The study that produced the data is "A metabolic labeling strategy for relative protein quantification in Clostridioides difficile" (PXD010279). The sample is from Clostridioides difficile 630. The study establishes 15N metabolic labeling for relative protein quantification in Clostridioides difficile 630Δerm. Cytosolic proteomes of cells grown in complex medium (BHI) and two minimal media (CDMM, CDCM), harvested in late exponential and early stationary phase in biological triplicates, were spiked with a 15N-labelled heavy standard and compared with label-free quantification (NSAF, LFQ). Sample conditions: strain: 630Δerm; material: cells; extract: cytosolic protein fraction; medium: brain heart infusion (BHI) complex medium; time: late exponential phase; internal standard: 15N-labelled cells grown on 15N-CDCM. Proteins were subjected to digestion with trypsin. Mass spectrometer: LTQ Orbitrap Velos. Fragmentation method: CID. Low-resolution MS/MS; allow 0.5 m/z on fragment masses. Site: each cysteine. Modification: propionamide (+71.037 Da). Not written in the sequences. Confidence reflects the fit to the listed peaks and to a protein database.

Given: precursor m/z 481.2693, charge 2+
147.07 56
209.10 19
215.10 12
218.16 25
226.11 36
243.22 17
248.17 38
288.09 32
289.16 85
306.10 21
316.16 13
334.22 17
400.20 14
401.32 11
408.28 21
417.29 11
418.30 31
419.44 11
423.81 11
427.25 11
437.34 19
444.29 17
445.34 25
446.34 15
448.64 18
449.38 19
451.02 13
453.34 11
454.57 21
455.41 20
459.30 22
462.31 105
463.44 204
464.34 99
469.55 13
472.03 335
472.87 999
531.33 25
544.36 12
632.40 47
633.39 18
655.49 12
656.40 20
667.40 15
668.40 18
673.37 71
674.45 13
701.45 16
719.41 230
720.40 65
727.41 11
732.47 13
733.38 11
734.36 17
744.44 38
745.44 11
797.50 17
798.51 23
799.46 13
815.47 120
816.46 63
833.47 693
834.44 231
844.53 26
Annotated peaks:
147.07  y1
218.16  y2
289.16  y3
418.30  y4
531.33  y5
632.40  y6
719.41  y7
833.47  y8
673.37  b6
744.44  b7
815.47  b8
226.11  b2-17
798.51  b8-17
472.03  precursor-18^2+
419.44  y4 M+1
633.39  y6 M+1
674.45  b6 M+1
720.40  y7 M+1
745.44  b7 M+1
799.46  b8-17 M+1
834.44  y8 M+1
Leading candidate: KNSTIEAAK
Match confidence: 99%
Other possibilities: none found
PTMs: none; Formula: C40H72N12O15; Precursor mass error: +0.0 ppm; Intensity explained: 51%; Backbone bonds with an ion: 8 of 8; Protein: Aldehyde-alcohol dehydrogenase (adhE1, Q184F6); Position in protein: 148-156; Neutral mass: 960.524 Da; Stretches of unproven order: none